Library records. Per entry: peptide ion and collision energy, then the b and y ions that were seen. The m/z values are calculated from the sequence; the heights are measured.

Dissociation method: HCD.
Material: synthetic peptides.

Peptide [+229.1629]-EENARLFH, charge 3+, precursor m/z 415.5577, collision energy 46
886.453 = 2 y7
757.410 = 4 y6
673.335 = 29 b4
602.298 = 40 b3
488.255 = 35 b2
416.229 = 3 y3
415.222 = 20 b5^2
359.213 = 39 b1
303.145 = 10 y2
156.077 = 100 y1

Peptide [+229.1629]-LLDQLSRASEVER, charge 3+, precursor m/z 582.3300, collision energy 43
785.936 = 8 b12^2
721.414 = 5 b11^2
701.868 = 7 y12^2
699.424 = 26 b4
690.342 = 24 y6
671.880 = 29 b10^2
645.326 = 3 y11^2
619.305 = 18 y5
607.359 = 6 b9^2
587.812 = 47 y10^2
571.365 = 74 b3
563.843 = 2 b8^2
532.273 = 5 y4
528.324 = 7 b7^2
523.783 = 3 y9^2
467.241 = 3 y8^2
456.338 = 22 b2
423.725 = 2 y7^2
403.230 = 22 y3
343.254 = 33 b1
304.162 = 6 y2
202.119 = 3 y3^2
175.119 = 100 y1

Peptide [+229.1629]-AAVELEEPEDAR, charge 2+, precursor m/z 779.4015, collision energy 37
1383.684 = 3 b11
1312.647 = 2 b10
1257.596 = 1 y11
1186.559 = 1 y10
1087.490 = 3 y9
971.525 = 11 b7
958.448 = 4 y8
842.482 = 13 b6
716.321 = 5 y6
713.440 = 13 b5
600.355 = 29 b4
587.278 = 23 y5
471.313 = 17 b3
372.244 = 28 b2
361.183 = 8 y3
301.207 = 22 b1
246.156 = 100 y2
175.119 = 23 y1

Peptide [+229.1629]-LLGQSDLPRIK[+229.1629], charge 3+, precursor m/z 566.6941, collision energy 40
1242.737 = 2 y9
1057.657 = 1 y7
956.561 = 3 b7
855.598 = 2 y5
843.477 = 34 b6
742.514 = 2 y4
728.450 = 3 b5
678.414 = 17 y10^2
641.418 = 6 b4
621.872 = 9 y9^2
605.361 = 4 b9^2
593.361 = 1 y8^2
529.332 = 1 y7^2
513.360 = 7 b3
489.360 = 11 y2
485.816 = 1 y6^2
456.338 = 12 b2
428.303 = 100 y5^2
376.276 = 13 y1
371.760 = 11 y4^2
343.254 = 20 b1
323.234 = 1 y3^2

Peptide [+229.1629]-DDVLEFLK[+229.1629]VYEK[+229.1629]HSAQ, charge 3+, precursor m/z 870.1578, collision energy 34
1547.895 = 7 y9
1190.637 = 35 y8
1132.638 = 10 y15^2
1091.568 = 34 y7
1084.135 = 8 b12^2
1075.125 = 30 y14^2
1061.572 = 31 b7
1025.590 = 12 y13^2
969.048 = 9 y12^2
948.488 = 27 b6
928.505 = 14 y6
905.506 = 27 b11^2
904.527 = 16 y11^2
840.984 = 18 b10^2
830.993 = 10 y10^2
801.419 = 60 b5
799.462 = 30 y5
774.451 = 13 y9^2
759.453 = 58 b9^2
709.918 = 68 b8^2
672.377 = 33 b4
559.292 = 38 b3
460.224 = 100 b2
442.204 = 28 y4
345.197 = 34 b1
147.076 = 10 y1

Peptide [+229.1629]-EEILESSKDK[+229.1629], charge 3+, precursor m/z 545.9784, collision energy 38
1017.530 = 3 b7
930.498 = 12 b6
922.504 = 3 y6
843.466 = 27 b5
793.462 = 15 y5
714.424 = 40 b4
706.430 = 13 y4
619.398 = 25 y3
601.339 = 72 b3
518.298 = 4 y7^2
491.303 = 79 y2
488.255 = 44 b2
461.756 = 4 y6^2
397.234 = 10 y5^2
376.276 = 100 y1
359.213 = 9 b1
353.718 = 8 y4^2
310.202 = 11 y3^2

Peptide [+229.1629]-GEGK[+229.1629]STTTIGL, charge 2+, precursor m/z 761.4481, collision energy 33
1235.704 = 1 y10
1220.689 = 1 b8
1119.641 = 2 b7
1106.662 = 4 y9
1018.593 = 1 b6
830.514 = 2 b4
695.901 = 49 b10^2
667.390 = 86 b9^2
610.848 = 100 b8^2
560.324 = 27 b7^2
509.800 = 10 b6^2
459.276 = 4 b5^2
416.234 = 9 b2
302.207 = 1 y3
287.192 = 3 b1
189.123 = 2 y2

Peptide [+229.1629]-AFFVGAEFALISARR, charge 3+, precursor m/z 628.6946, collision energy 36
1190.664 = 9 y11
1169.619 = 13 b9
1098.582 = 9 b8
951.514 = 83 b7
933.563 = 9 y8
855.482 = 30 b14^2
822.471 = 52 b6
792.438 = 26 y14^2
786.494 = 17 y7
751.434 = 74 b5
718.904 = 17 y13^2
715.457 = 26 y6
694.413 = 43 b4
645.370 = 9 y12^2
602.373 = 35 y5
595.836 = 17 y11^2
595.344 = 83 b3
531.806 = 9 y9^2
489.289 = 43 y4
467.285 = 52 y8^2
448.276 = 39 b2
402.257 = 9 y3
393.751 = 17 y7^2
358.232 = 17 y6^2
301.690 = 13 y5^2
301.207 = 30 b1
245.148 = 9 y4^2
175.119 = 100 y1

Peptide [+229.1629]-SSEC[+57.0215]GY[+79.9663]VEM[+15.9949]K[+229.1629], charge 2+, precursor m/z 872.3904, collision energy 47
1092.427 = 15 b7
993.359 = 51 b6
750.329 = 73 b5
693.307 = 40 b4
533.277 = 83 b3
404.234 = 53 b2
376.276 = 76 y1
317.202 = 100 b1

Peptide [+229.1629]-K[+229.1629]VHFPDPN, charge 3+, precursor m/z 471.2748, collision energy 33
823.555 = 2 b3
686.497 = 2 b2
591.855 = 100 b6^2
587.428 = 3 b1
534.342 = 4 b5^2
485.816 = 57 b4^2
442.193 = 2 y4
412.281 = 97 b3^2
345.140 = 2 y3
343.752 = 8 b2^2
294.218 = 3 b1^2
230.114 = 58 y2
133.061 = 6 y1